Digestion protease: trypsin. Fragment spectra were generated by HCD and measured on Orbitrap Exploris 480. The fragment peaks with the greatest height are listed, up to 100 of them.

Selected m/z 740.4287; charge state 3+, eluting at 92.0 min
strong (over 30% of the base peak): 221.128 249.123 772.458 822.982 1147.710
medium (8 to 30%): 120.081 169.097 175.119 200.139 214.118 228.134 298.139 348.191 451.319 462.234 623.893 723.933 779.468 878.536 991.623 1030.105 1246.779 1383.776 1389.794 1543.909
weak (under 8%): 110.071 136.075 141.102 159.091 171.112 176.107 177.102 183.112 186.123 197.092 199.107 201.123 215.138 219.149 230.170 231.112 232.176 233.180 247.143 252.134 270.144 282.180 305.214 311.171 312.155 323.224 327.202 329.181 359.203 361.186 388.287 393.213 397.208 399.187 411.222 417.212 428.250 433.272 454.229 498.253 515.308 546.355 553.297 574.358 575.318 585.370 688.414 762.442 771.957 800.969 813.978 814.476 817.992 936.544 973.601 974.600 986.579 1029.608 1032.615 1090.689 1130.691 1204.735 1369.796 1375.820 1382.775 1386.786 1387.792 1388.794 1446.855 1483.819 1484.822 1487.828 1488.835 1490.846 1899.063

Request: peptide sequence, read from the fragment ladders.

The neutral mass is 2218.264 Da for the 3+ precursor at m/z 740.4287.

y ladder (C-terminus first), start = water + proton (19.018):
y1 175.119: +156.101 = R
y ion 779.468: +604.349 = an open gap
y ion 878.536: +99.068 = V
y ion 991.623: +113.087 = L/I
y ion 1090.689: +99.066 = V
y ion 1147.710: +57.021 = G
y ion 1246.779: +99.069 = V
y ion 1375.820: +129.041 = E
y ion 1446.855: +71.035 = A
y ion 1543.909: +97.054 = P
Subtracting the last y ion from MH+: 675.36 = an open gap

Reading the b ions from the N-terminus, with a proton (1.007) as the start:
b2 249.123: +248.116 = a gap that could be F + T
b3 348.191: +99.068 = V
b4 462.234: +114.043 = N
b5 575.318: +113.084 = L/I

From b 575.318, y 1543.909 and the neutral mass: 101.05 = T

Together the steps give <248.116>VNLTPAEVGVLV<604.349>R, with each open stretch written as its mass. L is written for L/I.

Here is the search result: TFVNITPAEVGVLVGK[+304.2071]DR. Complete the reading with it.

- TF: calculated 248.116, observed 248.116
- GK[+304.2071]D: calculated 604.351, observed 604.349
The whole peptide comes to 2218.265 Da, against 2218.264 measured.

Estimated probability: 99%
Fragment annotation:
ion	m/z
y1	175.12
y4	779.47
y5	878.54
y6	991.62
y7	1090.69
y8	1147.71
y8(2+)	574.36
y9	1246.78
y9(2+)	623.89
y10	1375.82
y10(2+)	688.41
y11	1446.86
y11(2+)	723.93
y12	1543.91
y12(2+)	772.46
y13(2+)	822.98
y15(2+)	936.54
b2	249.12
b3	348.19
b4	462.23
b5	575.32
y4-17	762.44
y6-18	973.60
y6-17	974.60
y8-17	1130.69
y13-18(2+)	813.98
y13-17(2+)	814.48
b2-18	231.11
a2	221.13
int PA-28	141.10
int PA	169.10
int TP-28	171.11
int VN-28	186.12
int TP	199.11
int NI-28	200.14
int VN	214.12
int IT	215.14
int FV-28	219.15
int NI	228.13
int FV	247.14
int TPA-18	252.13
int TPA	270.14
int PAE	298.14
int NIT-18	311.17
int VNI	327.20
int NIT	329.18
int FVN	361.19
int PAEV	397.21
int TPAE	399.19
int VNIT	428.25
int PAEVG	454.23
int PAEVGV	553.30
imm F	120.08
cleaved tag	305.21